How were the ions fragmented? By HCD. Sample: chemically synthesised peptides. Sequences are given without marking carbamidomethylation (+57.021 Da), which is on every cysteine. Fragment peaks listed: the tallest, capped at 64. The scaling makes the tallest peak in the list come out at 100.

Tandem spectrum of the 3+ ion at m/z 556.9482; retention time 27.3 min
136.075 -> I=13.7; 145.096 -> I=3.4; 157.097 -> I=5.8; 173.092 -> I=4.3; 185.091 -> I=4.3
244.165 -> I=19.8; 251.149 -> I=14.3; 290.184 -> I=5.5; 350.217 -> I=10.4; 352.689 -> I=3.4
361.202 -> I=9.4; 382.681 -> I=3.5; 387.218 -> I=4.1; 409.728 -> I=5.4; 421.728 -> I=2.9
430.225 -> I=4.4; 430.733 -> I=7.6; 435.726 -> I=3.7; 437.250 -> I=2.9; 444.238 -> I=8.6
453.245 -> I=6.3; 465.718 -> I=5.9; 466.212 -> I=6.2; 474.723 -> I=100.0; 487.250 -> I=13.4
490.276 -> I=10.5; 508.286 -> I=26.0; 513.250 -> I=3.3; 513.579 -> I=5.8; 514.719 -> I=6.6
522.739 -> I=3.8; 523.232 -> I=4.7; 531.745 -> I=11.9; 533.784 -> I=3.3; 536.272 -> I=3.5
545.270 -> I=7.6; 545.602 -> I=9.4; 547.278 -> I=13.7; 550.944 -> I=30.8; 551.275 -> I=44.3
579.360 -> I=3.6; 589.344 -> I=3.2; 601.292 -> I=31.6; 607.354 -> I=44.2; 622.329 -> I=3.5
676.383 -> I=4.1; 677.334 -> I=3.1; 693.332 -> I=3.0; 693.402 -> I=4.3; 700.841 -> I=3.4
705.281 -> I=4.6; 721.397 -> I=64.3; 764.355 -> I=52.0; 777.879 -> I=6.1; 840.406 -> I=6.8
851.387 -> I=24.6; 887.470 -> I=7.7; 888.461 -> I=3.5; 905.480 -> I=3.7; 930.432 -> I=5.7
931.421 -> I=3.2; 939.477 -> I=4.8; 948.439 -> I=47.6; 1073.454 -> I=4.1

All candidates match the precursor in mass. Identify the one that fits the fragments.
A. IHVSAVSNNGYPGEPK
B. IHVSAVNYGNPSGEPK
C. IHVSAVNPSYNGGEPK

Best fit: C

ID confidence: 99%
Annotation: y2 +PK at 244.17, y4 +GE at 430.23, y5 +G at 487.25, y6 +N at 601.29, y7 +Y at 764.36, y7(2+) at 382.68, y8 +S at 851.39, y9 +P at 948.44, y9(2+) at 474.72, y10(2+) +N at 531.75, b2 +IH at 251.15, b3 +V at 350.22, b4 +S at 437.25, b5 +A at 508.29, b6 +V at 607.35, b7 +N at 721.40, b7(2+) at 361.20, b8(2+) +P at 409.73, b9 +S at 905.48, b9(2+) at 453.25, y9-H2O at 930.43, y9-NH3 at 931.42, y9-H2O(2+) at 465.72, y9-NH3(2+) at 466.21, y10-H2O(2+) at 522.74, y10-NH3(2+) at 523.23, y14-H2O(2+) at 700.84, b5-H2O at 490.28, b6-H2O at 589.34, b7-NH3(2+) at 352.69, b9-H2O at 887.47, b9-NH3 at 888.46, b9-H2O(2+) at 444.24, a6 at 579.36, a7 at 693.40, parent-H2O(3+) at 550.94, parent-NH3(3+) at 551.28, int PS-CO at 157.10, int PS at 185.09, imm Y at 136.08